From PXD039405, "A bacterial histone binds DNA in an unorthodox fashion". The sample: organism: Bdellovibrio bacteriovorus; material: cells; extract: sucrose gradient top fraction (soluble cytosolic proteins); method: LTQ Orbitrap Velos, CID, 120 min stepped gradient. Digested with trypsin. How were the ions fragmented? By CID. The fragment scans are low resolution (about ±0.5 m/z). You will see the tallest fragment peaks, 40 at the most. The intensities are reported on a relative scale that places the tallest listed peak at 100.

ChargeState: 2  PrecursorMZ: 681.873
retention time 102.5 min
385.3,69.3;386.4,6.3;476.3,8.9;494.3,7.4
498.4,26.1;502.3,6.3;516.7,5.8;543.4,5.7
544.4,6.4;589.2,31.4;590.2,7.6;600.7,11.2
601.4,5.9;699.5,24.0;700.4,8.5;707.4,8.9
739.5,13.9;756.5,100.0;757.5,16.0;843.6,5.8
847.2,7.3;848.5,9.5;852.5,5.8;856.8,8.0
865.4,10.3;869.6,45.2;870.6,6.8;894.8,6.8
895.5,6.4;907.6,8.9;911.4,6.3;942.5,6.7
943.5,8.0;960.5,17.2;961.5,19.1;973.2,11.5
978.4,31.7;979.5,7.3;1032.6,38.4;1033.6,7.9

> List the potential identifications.
1. GSSVYLGNSLPIR - 99%

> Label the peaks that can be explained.
y3 385.3 | y4 498.4 | y6 699.5 | y7 756.5 | y8 869.6 | y9 1032.6 | b5 494.3 | b9 865.4 | b10 978.4 | y7-NH3 739.5 | y8-NH3 852.5 | b5-H2O 476.3 | b6-H2O 589.2 | b9-NH3 848.5 | b10-H2O 960.5 | b10-NH3 961.5 | y3 iso1 386.4 | b6-H2O iso1 590.2 | y6 iso1 700.4 | y7 iso1 757.5 | y8 iso1 870.6 | b10 iso1 979.5 | y9 iso1 1033.6

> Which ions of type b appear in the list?
b5, b9 and b10.

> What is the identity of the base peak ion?
For m/z 756.5, the assignment is y7: the last 7 residues (GNSLPIR), charge 1+.